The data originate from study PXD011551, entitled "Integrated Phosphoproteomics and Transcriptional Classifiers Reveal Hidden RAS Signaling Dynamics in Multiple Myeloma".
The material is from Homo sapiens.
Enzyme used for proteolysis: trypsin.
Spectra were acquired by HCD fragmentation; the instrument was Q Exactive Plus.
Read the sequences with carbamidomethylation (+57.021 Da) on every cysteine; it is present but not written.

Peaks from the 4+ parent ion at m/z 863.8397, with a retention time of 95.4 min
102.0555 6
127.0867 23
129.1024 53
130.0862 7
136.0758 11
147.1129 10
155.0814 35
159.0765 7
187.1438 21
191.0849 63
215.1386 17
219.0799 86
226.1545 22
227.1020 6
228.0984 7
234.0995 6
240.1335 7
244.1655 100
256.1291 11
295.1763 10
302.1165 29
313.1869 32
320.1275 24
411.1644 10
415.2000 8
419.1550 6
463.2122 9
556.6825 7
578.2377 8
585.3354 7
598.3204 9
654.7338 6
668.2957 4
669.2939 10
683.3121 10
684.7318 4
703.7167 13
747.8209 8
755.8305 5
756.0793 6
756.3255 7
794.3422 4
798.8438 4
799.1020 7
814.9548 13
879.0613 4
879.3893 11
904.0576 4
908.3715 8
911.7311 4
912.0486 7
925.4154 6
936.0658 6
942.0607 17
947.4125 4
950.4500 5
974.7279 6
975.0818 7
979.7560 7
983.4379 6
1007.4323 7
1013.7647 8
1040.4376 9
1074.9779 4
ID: M(ox)ATLTS(ph)GGEKPNKDLES(ph)CSDDDNQGSKS(ph)PK
Match probability: 0.25
Other candidates: M(ox)ATLTS(ph)GGEKPNKDLESCS(ph)DDDNQGSKS(ph)PK - 0.15; M(ox)ATLTSGGEKPNKDLES(ph)CS(ph)DDDNQGSKS(ph)PK - 0.15; M(ox)ATLT(ph)SGGEKPNKDLES(ph)CSDDDNQGSKS(ph)PK - 0.10
Positional isomers that this scan does not fully resolve.
Fragment matches under the best match: y1 (147.11), y2 (244.17), y3 (411.16), y6 (683.31), y8 (925.42), y8^2 (463.21), y9 (1040.44), y10^2 (578.24), b2 (219.08), b3 (320.13), y1-18 (129.10), y1-17 (130.09), y2-18 (226.15), y3-98 (313.19), y6-98 (585.34), y7-17 (794.34), b2-64 (155.08), b3-64 (256.13), b3-18 (302.12), b4-18 (415.20), a2 (191.08), internal TL-28 (187.14), internal TL (215.14), imm. E (102.06)